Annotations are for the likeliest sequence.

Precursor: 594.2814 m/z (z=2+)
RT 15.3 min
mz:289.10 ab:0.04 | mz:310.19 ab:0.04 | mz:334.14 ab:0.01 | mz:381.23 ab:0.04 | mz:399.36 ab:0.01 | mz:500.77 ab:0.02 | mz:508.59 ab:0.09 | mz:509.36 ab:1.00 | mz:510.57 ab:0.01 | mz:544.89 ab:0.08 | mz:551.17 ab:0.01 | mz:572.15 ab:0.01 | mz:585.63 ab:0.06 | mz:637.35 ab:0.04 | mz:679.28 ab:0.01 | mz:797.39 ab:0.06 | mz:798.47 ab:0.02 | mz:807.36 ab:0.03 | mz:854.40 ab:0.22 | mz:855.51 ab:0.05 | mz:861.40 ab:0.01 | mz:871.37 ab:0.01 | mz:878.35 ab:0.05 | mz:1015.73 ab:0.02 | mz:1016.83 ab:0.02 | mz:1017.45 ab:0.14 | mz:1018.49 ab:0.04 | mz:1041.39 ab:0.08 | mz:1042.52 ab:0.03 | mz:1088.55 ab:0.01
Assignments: 310.19 (y2), 381.23 (y3), 509.36 (y4 or y8++), 544.89 (y9++), 637.35 (y5), 679.28 (b6), 797.39 (y6), 798.47 (y6 iso1), 807.36 (b7), 854.40 (y7), 855.51 (y7 iso1), 861.40 (b8-NH3), 878.35 (b8), 1017.45 (y8), 1018.49 (y8 iso1), 1041.39 (b9), 1042.52 (b9 iso1)
Possible sequences:
  VAYGC[Carbamidomethyl]QQAYK: confident, 99%
Modifications: carbamidomethylation on C5 | Formula: C52H78N14O16S | Precursor error: +3.5 ppm | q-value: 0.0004 | Protein match: Pyruvate kinase (pyk1, Q10208) | Protein positions: 468-477 | Species: Schizosaccharomyces pombe | Order not fixed by the main ion series: none

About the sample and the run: Species of origin: Schizosaccharomyces pombe. Sample conditions: treatment: mock pull-down. The digesting enzyme was trypsin. Acquired on LTQ Orbitrap. The fragment scans are low resolution (about ±0.5 m/z).